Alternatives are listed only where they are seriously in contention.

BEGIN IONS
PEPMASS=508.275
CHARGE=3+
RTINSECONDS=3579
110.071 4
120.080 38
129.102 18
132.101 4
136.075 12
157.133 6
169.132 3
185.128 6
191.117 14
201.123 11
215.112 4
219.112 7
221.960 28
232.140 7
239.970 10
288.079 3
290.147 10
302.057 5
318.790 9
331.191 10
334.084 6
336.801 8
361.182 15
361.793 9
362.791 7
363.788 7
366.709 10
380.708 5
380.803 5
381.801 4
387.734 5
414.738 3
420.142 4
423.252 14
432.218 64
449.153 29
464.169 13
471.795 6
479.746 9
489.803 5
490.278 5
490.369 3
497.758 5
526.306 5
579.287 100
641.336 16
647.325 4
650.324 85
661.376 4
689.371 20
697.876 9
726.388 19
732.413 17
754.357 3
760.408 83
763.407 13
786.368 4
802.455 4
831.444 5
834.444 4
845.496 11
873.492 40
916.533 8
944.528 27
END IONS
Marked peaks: y2+ +RG 232.140, y3+ +E 361.182, y4+ +A 432.218, y5+ +F 579.287, y5++ 290.147, y6+ +A 650.324, y7+ +L 763.407, y8+ +A 834.444, y12++ 641.336, y13++ +L 697.876, y14++ +G 726.388, b6+ 526.306, b7+ +Y 689.371, b8+ +A 760.408, b8++ 380.708, b9+ +L 873.492, b10+ +A 944.528, y2-NH3+ 215.112, a7+ 661.376, a8+ 732.413, a9+ 845.496, a10+ 916.533, internal-AL-CO 157.133, internal-AL 185.128, internal-AF-CO 191.117, internal-AF 219.112, immonium F 120.080, immonium Y 136.075
Hits: {"AGLGRAYALAFAERG": "99%"}
Molecular formula: C68H107N21O19
Calculated mass: 1521.8052 Da
Matched intensity: 70%
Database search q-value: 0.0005
Protein: Peroxisomal multifunctional enzyme type 2 (HSD17B4, P51659)
Residues: 19-33
Neutral mass: 1521.803 Da
Order not fixed by the main ion series: G4-A6, R14-G15

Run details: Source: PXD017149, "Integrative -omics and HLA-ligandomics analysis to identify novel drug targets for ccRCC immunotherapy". The analysed material came from Homo sapiens. Conditions of this sample: material: tumor tissue; clinical group: clear cell renal cell carcinoma; extract: HLA class II peptides (Tü39 and L243 immunoprecipitation). A protease was not used on the sample before the peptides were measured. Mass spectrometer: LTQ Orbitrap. Fragmentation method: HCD.